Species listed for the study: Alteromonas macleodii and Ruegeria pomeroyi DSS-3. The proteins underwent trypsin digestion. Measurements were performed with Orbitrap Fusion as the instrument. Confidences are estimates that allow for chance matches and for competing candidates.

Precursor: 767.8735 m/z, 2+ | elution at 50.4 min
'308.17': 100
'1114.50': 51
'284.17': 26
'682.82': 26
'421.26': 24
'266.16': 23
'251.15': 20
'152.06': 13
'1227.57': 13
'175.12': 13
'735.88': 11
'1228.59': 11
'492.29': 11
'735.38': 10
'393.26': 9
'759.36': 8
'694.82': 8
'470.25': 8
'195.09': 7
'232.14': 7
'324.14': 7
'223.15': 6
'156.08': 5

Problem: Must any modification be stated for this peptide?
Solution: No, none to report.

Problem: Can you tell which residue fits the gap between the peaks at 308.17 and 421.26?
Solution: A difference of 113.09 is observed; it matches leucine or isoleucine (L/I), residue mass 113.08.

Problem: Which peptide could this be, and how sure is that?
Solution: LGHLANEENSWHK
Conf.: 0.99

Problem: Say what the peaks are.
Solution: y2 (284.17), y3 (470.25), y9 (1114.50), y10 (1227.57), y11++ (682.82), b3 (308.17), b4 (421.26), b5 (492.29), b7 (735.38), b12++ (694.82), y2-H2O (266.16), a4 (393.26), precursor-NH3++ (759.36), GH internal (195.09), HL-CO internal (223.15), HL internal (251.15)

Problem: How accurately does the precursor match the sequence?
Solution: The m/z should be 767.8735 in theory, so the error is 0.0 ppm.

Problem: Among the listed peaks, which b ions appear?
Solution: b3, b4, b5, b7 and b12.

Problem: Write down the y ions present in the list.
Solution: y2, y3, y9, y10 and y11.

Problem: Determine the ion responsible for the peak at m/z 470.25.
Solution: The ion y3 accounts for m/z 470.25: the last 3 residues (WHK), charge 1+.